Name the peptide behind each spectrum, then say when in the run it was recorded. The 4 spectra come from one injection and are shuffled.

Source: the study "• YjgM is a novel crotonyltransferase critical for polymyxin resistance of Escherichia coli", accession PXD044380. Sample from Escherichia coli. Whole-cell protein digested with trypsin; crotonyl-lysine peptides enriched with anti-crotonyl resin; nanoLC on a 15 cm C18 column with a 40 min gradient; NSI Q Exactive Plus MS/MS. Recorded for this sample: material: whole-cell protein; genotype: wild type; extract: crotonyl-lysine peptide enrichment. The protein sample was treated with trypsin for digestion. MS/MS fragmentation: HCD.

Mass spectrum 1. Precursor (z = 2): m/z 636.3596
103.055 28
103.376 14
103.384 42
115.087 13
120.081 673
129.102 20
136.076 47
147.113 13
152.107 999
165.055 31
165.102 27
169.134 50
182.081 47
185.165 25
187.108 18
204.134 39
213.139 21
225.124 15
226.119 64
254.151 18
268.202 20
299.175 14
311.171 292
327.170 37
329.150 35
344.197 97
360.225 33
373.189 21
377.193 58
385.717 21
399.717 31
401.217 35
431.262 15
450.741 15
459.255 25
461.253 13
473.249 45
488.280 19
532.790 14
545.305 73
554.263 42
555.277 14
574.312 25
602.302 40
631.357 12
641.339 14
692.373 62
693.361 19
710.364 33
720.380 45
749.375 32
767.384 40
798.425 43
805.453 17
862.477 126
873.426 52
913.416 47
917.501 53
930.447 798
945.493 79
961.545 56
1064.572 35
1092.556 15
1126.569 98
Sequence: GGK(+68.03)VGLFGGAGVGK
Posterior probability: 0.99
Labelled peaks: y1 +K = 147.113; y2 +G = 204.134; y4 +GV = 360.225; y5 +A = 431.262; y6 +G = 488.280; y7 +G = 545.305; y8 +F = 692.373; y9 +L = 805.453; y10 +G = 862.477; y11 +V = 961.545; b3 +GGK(+68.03) = 311.171; y1-H2O = 129.102; y2-NH3 = 187.108; imm F = 120.081
tR = 26.5 min

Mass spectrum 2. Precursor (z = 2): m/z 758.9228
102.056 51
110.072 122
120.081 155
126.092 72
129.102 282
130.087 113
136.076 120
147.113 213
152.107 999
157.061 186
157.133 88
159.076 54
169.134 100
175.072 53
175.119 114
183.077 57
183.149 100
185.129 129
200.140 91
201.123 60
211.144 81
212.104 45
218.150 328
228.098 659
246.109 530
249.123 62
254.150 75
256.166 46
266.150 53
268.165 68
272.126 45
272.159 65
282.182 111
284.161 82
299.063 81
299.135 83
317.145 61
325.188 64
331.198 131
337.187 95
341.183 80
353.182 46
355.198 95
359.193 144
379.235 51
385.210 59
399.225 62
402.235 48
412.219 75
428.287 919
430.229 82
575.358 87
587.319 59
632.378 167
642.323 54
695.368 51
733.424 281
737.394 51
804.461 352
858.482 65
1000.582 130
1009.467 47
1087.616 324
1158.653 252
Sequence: SSALASK(+68.03)ATGFPIAK
Posterior probability: 0.99
Labelled peaks: y1 +K = 147.113; y2 +A = 218.150; y4 +PI = 428.287; y5 +F = 575.358; y6 +G = 632.378; y7 +T = 733.424; y8 +A = 804.461; y9 +K(+68.03) = 1000.582; y10 +S = 1087.616; y11 +A = 1158.653; b2 +SS = 175.072; b3 +A = 246.109; b4 +L = 359.193; b5 +A = 430.229; y1-H2O = 129.102; y1-NH3 = 130.087; y2-H2O = 200.140; y2-NH3 = 201.123; b2-H2O = 157.061; b3-H2O = 228.098; b4-H2O = 341.183; b5-H2O = 412.219; b7-H2O = 695.368; a4 = 331.198; a5 = 402.235; int(AL-CO) = 157.133; int(SA) = 159.076; int(PI-CO) = 183.149; int(AL) = 185.129; int(PI) = 211.144; int(SAL-H2O) = 254.150; int(ALA) = 256.166; int(SK(+68.03)-H2O) = 266.150; int(K(+68.03)A) = 268.165; int(SAL) = 272.159; int(PIA) = 282.182; int(SK(+68.03)) = 284.161; int(ASK(+68.03)-H2O) = 337.187; int(ASK(+68.03)) = 355.198; imm F = 120.081
tR = 29.9 min

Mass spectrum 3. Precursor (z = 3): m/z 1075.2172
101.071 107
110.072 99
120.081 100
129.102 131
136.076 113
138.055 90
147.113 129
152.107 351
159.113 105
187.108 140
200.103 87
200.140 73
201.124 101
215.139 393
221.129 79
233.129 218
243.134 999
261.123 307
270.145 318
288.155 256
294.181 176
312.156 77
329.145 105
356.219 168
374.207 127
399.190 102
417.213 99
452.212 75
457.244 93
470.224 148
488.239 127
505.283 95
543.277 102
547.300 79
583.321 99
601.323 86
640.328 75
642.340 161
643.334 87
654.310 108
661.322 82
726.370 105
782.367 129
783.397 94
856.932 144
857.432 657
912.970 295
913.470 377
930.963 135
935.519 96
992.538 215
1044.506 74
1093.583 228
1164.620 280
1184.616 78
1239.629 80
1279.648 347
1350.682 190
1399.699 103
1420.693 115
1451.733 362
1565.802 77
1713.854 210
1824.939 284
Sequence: IELSSAQQTDVNLPYITADATGPK(+68.03)HMNIK
Posterior probability: 0.99
Labelled peaks: y1 +K = 147.113; y4 +MNI = 505.283; y5 +H = 642.340; y7 +PK(+68.03) = 935.519; y8 +G = 992.538; y9 +T = 1093.583; y9(2+) = 547.300; y10 +A = 1164.620; y11 +D = 1279.648; y11(2+) = 640.328; y12 +A = 1350.682; y13 +T = 1451.733; y13(2+) = 726.370; y16 +PYI = 1824.939; y16(2+) = 912.970; b2 +IE = 243.134; b3 +L = 356.219; b6 +SSA = 601.323; b8 +QQ = 857.432; b13 = 1399.699; y1-H2O = 129.102; y22-NH3(2+) = 1239.629; a2 = 215.139; int(AQ) = 200.103; int(LS) = 201.124; int(PY-CO) = 233.129; int(PY) = 261.123; int(LSS-H2O) = 270.145; int(LSS) = 288.155; int(PK(+68.03)) = 294.181; int(DVN) = 329.145; int(LPY) = 374.207; int(PYITAD) = 661.322; imm Q = 101.071; imm H = 110.072; imm Y = 136.076; y16(2+) isotope = 913.470
tR = 39.8 min

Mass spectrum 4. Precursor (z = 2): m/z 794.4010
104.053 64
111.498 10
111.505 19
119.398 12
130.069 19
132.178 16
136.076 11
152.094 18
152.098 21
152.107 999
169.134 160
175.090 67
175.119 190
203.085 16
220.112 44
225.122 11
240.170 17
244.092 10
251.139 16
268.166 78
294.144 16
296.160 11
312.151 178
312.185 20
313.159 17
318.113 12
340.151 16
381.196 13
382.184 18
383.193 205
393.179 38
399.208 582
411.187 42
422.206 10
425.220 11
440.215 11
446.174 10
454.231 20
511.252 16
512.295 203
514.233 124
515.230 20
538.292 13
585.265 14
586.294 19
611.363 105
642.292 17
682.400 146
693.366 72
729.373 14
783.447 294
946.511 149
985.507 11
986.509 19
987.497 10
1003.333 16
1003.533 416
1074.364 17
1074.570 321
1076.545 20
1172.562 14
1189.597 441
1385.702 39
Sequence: MAK(+68.03)DAGYTAVISHR
Posterior probability: 0.99
Labelled peaks: y1 +R = 175.119; y4 +ISH = 512.295; y5 +V = 611.363; y6 +A = 682.400; y7 +T = 783.447; y8 +Y = 946.511; y9 +G = 1003.533; y10 +A = 1074.570; y12(2+) +K(+68.03)D = 693.366; b2 +MA = 203.085; b3 +K(+68.03) = 399.208; b4 +D = 514.233; b5 +A = 585.265; b6 +G = 642.292; b11 = 1189.597; y9-NH3 = 986.509; b3-H2O = 381.196; b3-NH3 = 382.184; b11-NH3 = 1172.562; b11-H2O(2+) = 586.294; a2 = 175.090; int(AK(+68.03)-CO) = 240.170; int(DAG) = 244.092; int(AK(+68.03)) = 268.166; int(AK(+68.03)D) = 383.193; int(AGYT) = 393.179; int(K(+68.03)DAG) = 440.215; int(AK(+68.03)DA) = 454.231; imm M = 104.053; imm Y = 136.076
tR = 18.7 min